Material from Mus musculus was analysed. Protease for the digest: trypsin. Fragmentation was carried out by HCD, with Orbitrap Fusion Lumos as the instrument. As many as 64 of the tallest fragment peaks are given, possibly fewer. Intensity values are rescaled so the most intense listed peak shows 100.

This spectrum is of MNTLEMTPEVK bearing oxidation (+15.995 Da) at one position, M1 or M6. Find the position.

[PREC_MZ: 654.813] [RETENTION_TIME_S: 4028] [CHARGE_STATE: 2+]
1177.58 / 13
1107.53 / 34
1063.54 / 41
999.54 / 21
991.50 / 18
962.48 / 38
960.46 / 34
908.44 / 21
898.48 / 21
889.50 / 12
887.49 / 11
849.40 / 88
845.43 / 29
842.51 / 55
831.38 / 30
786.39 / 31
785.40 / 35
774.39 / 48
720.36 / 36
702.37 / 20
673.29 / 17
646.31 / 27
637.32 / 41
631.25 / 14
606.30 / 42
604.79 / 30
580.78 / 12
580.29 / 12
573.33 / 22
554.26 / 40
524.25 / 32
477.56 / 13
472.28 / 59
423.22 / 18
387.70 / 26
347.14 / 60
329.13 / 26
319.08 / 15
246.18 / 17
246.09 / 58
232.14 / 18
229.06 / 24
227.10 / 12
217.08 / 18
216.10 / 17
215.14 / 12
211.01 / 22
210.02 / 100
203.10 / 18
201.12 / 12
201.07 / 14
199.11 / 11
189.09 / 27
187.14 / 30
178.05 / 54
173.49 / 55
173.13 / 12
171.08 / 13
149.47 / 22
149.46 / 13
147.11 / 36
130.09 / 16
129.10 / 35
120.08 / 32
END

Supporting ion data: b2 at 246.09, b3 at 347.14 and y7 at 849.40. Fit: M6, not M1. The site turns out to be M6: MNTLEM[Oxidation]TPEVK.

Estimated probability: 0.99
What each peak is:
129.10  y1-H2O
130.09  y1-NH3
147.11  y1
229.06  b2-NH3
246.09  b2
246.18  y2
329.13  b3-H2O
347.14  b3
472.28  y4
573.33  y5
580.29  y10-H2O++
580.78  y10-NH3++
646.31  parent-NH3++
720.36  y6
785.40  y7-CH4SO
831.38  y7-H2O
849.40  y7
962.48  y8
999.54  y9-CH4SO
1063.54  y9
1177.58  y10
Likely interfering peptide: TTFDAHIYEGR (2+), giving b2 203.10, y2 232.14, y4 524.25, b6 673.29, y6 774.39, y7 845.43, y8 960.46